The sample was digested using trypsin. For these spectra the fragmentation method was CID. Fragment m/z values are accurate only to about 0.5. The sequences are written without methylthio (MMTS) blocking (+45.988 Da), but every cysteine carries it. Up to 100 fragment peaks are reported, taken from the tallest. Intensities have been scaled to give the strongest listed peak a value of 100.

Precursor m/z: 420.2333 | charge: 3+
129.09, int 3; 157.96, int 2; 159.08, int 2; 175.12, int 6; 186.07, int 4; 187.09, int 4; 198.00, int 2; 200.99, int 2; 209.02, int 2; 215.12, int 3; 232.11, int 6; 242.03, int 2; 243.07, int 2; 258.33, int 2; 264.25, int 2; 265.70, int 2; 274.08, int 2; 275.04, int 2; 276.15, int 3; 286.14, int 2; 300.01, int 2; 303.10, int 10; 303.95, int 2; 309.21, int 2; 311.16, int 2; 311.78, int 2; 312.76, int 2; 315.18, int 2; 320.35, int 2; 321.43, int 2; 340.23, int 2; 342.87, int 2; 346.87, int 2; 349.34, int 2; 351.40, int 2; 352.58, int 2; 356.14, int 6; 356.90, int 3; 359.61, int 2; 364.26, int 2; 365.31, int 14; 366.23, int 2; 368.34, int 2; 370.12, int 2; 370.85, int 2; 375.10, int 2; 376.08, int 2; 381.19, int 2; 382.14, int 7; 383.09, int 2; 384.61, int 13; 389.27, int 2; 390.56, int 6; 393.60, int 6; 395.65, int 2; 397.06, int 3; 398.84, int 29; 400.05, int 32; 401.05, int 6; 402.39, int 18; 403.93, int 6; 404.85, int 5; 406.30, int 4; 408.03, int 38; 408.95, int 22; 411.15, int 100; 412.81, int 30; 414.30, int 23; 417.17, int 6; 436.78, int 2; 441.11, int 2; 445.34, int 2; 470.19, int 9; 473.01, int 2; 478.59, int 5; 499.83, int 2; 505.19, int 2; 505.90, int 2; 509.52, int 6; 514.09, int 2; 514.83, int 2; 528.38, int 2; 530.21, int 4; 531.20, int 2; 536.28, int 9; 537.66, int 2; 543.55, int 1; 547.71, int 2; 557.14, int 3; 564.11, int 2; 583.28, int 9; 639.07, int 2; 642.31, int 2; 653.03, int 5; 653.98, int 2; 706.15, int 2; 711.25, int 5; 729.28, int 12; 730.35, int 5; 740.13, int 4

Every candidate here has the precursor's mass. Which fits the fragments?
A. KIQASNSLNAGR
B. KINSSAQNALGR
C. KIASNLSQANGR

The peptide is KIQASNSLNAGR (A).

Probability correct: 99%
Fragment assignments: y1 175.12 | y2 232.11 | y3 303.10 | y4 417.17 | y5 530.21 | b7 729.28 | b7++ 365.31 | y2-NH3 215.12 | y3-NH3 286.14 | b8-H2O++ 412.81 | b9-NH3++ or b9-H2O++ 470.19 | precursor-H2O+++ 414.30 | y5 isotope 531.20 | b7 isotope 730.35